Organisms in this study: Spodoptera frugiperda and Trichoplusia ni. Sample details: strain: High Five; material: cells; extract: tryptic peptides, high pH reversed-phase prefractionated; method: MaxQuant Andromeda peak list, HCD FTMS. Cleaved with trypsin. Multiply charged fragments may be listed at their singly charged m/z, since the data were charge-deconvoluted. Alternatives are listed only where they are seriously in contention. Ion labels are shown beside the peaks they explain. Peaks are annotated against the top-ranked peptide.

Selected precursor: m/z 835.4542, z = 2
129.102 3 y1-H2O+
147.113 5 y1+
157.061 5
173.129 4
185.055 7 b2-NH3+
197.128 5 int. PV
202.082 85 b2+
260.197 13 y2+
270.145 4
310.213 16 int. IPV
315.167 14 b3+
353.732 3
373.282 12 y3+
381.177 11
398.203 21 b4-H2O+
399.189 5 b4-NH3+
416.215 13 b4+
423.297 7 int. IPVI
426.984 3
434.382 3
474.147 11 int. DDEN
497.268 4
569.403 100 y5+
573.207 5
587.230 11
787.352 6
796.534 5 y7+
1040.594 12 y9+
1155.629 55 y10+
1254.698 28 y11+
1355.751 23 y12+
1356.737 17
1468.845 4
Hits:
  SNITVDDENIPVILK, probability 0.99
Modifications: none; Elemental formula: C73H124N18O26; Theoretical neutral mass: 1668.8934 Da; Matched intensity: 84%; From protein: Tetratricopeptide repeat protein 37 (LOC113507019, A0A7E5WZQ4); Residues: 157-171; Order taken from the database: S1-N2, D7-E8, N9-I10, P11-V12